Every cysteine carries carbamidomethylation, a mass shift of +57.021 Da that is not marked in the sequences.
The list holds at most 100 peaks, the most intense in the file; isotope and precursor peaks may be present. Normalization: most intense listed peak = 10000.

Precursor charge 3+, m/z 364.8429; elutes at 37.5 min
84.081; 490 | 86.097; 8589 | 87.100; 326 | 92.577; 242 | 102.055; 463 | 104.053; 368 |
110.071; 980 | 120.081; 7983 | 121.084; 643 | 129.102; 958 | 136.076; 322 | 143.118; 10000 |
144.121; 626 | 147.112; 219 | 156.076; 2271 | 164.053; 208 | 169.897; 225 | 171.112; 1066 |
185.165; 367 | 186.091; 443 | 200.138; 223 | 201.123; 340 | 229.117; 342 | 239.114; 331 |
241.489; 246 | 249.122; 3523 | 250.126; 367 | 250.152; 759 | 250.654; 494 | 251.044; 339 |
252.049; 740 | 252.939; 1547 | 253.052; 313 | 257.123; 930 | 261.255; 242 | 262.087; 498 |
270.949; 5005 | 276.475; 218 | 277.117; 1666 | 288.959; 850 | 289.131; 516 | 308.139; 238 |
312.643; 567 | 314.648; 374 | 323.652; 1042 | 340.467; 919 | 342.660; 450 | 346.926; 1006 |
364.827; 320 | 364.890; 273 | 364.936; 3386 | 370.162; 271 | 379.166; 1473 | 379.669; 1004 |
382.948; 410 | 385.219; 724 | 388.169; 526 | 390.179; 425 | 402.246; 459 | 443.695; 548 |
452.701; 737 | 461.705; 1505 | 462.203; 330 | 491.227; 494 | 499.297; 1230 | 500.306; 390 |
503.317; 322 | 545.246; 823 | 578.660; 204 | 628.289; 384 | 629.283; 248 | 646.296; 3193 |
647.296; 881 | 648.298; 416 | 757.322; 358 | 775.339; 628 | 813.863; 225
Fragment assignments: 84.081 imm(K-NH3) | 86.097 imm(L/I) | 87.100 imm(L/I) M+1 | 102.055 imm(E) | 110.071 imm(H) | 120.081 imm(F) | 121.084 imm(F) M+1 | 143.118 a2+ | 144.121 a2+ M+1 | 156.076 y1+ | 171.112 b2+ | 239.114 y2-H2O+ | 249.122 internal-FE-CO | 250.126 internal-FE-CO M+1 | 257.123 y2+ | 277.117 internal-FE | 289.131 internal-CK | 308.139 y7+++ | 314.648 y5-H2O++ | 323.652 y5++ | 379.166 y6-H2O++ | 379.669 y6-H2O++ M+1 | 385.219 y3+ | 388.169 y6++ | 390.179 internal-TCK | 452.701 y7-H2O++ | 461.705 y7++ | 462.203 y7++ M+1 | 491.227 internal-TCKT | 545.246 y4+ | 628.289 y5-H2O+ | 646.296 y5+ | 647.296 y5+ M+1 | 648.298 y5+ M+2 | 757.322 y6-H2O+ | 775.339 y6+
Putative peptide: GLFETCKTH, 0.99
Mass error: -0.1 ppm | Share of listed intensity explained: 68% | Cleavages seen: 7 of 8 | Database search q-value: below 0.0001 | Protein's organism: Bacillus atrophaeus | Precursor neutral mass: 1091.507 Da

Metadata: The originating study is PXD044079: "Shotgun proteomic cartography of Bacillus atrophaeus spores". Species of origin: Bacillus atrophaeus ATCC 9372. Conditions of this sample: strain: ATCC 9372; material: spores; extract: SDS-PAGE single band, trypsin digest. Digestion enzyme: trypsin. Instrument: Q Exactive HF.